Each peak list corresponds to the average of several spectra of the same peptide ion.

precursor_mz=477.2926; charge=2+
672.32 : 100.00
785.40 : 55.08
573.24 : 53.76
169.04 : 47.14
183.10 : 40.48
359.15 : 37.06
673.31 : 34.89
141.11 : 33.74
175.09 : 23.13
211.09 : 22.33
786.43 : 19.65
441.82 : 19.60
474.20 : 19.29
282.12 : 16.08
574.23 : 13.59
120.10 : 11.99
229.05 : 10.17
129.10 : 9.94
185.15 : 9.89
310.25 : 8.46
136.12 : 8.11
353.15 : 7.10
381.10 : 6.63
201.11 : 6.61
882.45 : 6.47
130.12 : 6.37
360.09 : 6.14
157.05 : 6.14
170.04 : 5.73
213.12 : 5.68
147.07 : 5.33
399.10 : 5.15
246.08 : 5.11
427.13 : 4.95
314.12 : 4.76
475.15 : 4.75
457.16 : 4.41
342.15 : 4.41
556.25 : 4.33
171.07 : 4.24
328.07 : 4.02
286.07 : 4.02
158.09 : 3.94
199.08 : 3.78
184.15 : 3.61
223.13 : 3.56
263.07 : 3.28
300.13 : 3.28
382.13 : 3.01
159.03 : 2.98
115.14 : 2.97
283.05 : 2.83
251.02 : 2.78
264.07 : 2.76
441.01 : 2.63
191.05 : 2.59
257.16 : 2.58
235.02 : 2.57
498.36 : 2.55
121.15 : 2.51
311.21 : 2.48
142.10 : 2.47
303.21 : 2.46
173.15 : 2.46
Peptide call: APIVVDLAR
How sure: secure, 99%
Elemental formula: C43H76N12O12 | Share of listed intensity explained: 70% | Cleavages seen: 8 of 8 | Residues the ladder does not order: none
Peak annotations:
141.11,a2+
157.05,y1-H2O+
169.04,b2+
175.09,y1+
229.05,y2-NH3+
246.08,y2+
282.12,b3+
342.15,y3-NH3+
353.15,a4+
359.15,y3+
360.09,y3+ M+1
381.10,b4+
441.82,y8++
457.16,y4-NH3+
474.20,y4+
475.15,y4+ M+1
556.25,y5-NH3+
573.24,y5+
574.23,y5+ M+1
672.32,y6+
673.31,y6+ M+1
785.40,y7+
786.43,y7+ M+1
882.45,y8+

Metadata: The sample originates from Zea mays. Fragmentation was carried out by HCD. Fragment m/z values are accurate only to about 0.5.